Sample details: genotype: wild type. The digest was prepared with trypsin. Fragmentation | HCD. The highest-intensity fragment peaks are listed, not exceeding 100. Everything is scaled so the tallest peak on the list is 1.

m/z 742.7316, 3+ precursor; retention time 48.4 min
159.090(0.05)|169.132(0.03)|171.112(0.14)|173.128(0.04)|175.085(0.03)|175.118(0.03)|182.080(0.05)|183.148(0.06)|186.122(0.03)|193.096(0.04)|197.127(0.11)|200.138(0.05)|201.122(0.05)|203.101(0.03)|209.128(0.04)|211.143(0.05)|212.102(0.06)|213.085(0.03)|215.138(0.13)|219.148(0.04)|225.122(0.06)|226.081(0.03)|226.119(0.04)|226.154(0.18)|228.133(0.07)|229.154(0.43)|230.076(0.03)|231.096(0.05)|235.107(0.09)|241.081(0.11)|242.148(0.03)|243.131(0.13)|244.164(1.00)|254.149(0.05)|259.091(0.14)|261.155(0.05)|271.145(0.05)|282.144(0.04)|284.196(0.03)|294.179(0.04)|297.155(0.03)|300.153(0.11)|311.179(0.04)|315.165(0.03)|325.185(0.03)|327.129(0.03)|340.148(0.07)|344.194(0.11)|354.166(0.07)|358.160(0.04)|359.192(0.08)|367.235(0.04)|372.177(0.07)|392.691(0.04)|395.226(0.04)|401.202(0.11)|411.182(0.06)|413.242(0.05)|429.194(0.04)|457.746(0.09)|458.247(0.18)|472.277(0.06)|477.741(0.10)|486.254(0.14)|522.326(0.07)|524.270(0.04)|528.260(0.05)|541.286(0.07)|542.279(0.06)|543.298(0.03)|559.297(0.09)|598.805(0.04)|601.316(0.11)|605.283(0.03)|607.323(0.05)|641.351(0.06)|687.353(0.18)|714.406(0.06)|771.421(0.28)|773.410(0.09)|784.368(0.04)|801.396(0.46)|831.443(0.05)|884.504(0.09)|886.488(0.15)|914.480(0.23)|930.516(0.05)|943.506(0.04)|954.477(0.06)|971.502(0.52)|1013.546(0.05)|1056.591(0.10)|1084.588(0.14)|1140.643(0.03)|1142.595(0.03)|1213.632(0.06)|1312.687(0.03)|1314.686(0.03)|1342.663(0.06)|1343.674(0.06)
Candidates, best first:
* [Carbamidomethyl]-RPFTQNLGLEELGIELDPK 70%
Measured neutral mass: 2225.173 Da
Assigned peaks:
- 244.16: y2
- 359.19: y3
- 472.28: y4
- 601.32: y5
- 714.41: y6
- 771.42: y7
- 884.50: y8
- 1013.55: y9
- 1142.60: y10
- 1312.69: y12
- 311.18: b2
- 458.25: b3
- 559.30: b4
- 687.35: b5
- 801.40: b6
- 401.20: b6²⁺
- 914.48: b7
- 457.75: b7²⁺
- 971.50: b8
- 486.25: b8²⁺
- 1084.59: b9
- 1213.63: b10
- 607.32: b10²⁺
- 1342.66: b11
- 226.15: y2-H2O
- 541.29: b4-H2O
- 271.15: b4-H2O²⁺
- 784.37: b6-NH3
- 392.69: b6-NH3²⁺
- 954.48: b8-NH3
- 477.74: b8-NH3²⁺
- 598.81: b10-NH3²⁺
- 886.49: a7
- 943.51: a8
- 1056.59: a9
- 171.11: internal LG
- 200.14: internal NL-CO
- 213.09: internal DP
- 215.14: internal LE-CO
- 225.12: internal LE-H2O
- 228.13: internal NL
- 231.10: internal EE-CO
- 241.08: internal EE-H2O
- 243.13: internal LE
- 259.09: internal EE
- 282.14: internal GLE-H2O
- 284.20: internal LGL
- 300.15: internal GLE
- 340.15: internal ELD-H2O
- 354.17: internal LEE-H2O
- 358.16: internal ELD
- 372.18: internal LEE
- 429.19: internal GLEE
- 1343.67: b11 isotope